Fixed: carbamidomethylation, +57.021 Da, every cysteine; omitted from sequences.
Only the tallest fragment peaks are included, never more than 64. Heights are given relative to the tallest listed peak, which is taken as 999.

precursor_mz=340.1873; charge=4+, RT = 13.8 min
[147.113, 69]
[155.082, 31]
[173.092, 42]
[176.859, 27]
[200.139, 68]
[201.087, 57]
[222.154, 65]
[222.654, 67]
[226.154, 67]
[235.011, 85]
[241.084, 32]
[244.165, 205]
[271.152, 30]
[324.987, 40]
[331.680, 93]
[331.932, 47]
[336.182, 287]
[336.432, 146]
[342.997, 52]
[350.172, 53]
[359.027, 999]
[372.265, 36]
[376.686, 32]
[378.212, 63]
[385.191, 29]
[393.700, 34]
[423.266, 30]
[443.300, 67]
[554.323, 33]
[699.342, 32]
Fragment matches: 147.113 y1 +K | 244.165 y2 +P | 372.265 y3 +K | 443.300 y4 +A | 222.154 y4(2+) | 393.700 b7(2+) | 226.154 y2-H2O | 554.323 y5-H2O | 385.191 b7-NH3(2+)
Match: KKAEEEAEAKPK - strong
Mods: none | Formula: C58H100N16O21 | Calculated monoisotopic mass: 1356.7249 Da | Mass error: -3.5 ppm | Cleavages seen: 5 of 11 | From protein: Probable ATP-dependent RNA helicase DDX23 (Ddx23, G3I6K0) | Protein positions: 150-161 | Protein's organism: Cricetulus griseus | Measured neutral mass: 1356.720 Da | Stretches of unproven order: K1-A7

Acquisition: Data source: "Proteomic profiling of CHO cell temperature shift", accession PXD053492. Sample from Cricetulus griseus. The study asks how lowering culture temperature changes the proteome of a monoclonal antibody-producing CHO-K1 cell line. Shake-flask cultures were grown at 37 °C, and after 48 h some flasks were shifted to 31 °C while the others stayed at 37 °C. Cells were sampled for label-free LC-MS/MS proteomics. Sample conditions: strain: CHO-K1 (monoclonal antibody producing); material: cells; medium: SFM-II; treatment: temperature shift to 31 °C. The peptides result from digestion with trypsin. Mass spectrometer: Orbitrap Eclipse. Fragmentation method: HCD.